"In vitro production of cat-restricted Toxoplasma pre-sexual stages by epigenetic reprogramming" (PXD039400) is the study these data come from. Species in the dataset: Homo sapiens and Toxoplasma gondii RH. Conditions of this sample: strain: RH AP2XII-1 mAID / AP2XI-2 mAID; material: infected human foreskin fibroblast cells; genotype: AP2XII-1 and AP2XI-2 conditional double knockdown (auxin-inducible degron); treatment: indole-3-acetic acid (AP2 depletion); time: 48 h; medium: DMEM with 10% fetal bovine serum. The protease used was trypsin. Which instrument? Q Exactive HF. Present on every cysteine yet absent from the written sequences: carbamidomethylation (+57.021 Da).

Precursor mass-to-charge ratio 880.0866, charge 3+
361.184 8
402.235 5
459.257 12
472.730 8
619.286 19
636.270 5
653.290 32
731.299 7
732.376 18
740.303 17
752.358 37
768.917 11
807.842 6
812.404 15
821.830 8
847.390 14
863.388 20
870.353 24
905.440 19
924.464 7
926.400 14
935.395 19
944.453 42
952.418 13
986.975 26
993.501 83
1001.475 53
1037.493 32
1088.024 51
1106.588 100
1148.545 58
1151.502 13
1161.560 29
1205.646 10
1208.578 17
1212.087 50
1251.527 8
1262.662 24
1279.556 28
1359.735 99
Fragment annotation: 361.184: y(3), 653.290: y(5), 752.358: y(6), 993.501: y(8), 1106.588: y(9), 1205.646: y(10), 1262.662: y(11), 1359.735: y(12), 905.440: y(16)^2, 986.975: y(17)^2, 1037.493: y(18)^2, 1088.024: y(19)^2, 1161.560: y(20)^2, 1212.087: y(21)^2, 636.270: y(5)-NH3, 863.388: y(7)-NH3
Matches:
1. SQTFTTYADNQPGVLIQVYEGER plus a sodium ion in place of a proton (+21.982 Da), site not determined (fairly high, 90%)
From protein: Heat shock protein 70, putative (BN1205_021100, A0A0F7V4M1)